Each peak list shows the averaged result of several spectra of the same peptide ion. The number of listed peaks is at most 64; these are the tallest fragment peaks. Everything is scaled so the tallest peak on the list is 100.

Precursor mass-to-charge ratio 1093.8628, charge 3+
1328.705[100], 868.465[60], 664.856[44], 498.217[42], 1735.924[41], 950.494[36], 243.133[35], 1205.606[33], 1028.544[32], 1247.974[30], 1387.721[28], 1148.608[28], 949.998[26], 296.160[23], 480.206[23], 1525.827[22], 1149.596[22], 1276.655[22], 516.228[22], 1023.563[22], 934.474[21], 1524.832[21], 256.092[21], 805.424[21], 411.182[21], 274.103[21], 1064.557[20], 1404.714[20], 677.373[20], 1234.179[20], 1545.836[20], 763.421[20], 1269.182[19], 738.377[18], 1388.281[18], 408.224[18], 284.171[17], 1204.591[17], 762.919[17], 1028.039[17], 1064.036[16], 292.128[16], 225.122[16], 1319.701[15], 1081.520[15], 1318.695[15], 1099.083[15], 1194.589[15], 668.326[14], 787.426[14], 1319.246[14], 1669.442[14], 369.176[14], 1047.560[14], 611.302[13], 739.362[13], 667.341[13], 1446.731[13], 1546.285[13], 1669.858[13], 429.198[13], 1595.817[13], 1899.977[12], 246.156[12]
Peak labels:
246.156: y2
677.373: y6
805.424: y7
934.474: y8
1047.560: y9
1148.608: y10
1276.655: y11
1404.714: y12
667.341: b7
738.377: b8
1081.520: b11
1194.589: b12
1149.596: y10 isotope
Best match: NPALEAAALDDIYW(ox)GC(cam)VQQTLEQGFNIAR
Confidence: very likely, 90%
Modifications: oxidation on W14 and carbamidomethylation on C16
Molecular formula: C144H219N39O47S
Share of listed intensity explained: 17%
Species: Escherichia coli

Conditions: Source species: Escherichia coli. MS2 fragmentation method: HCD.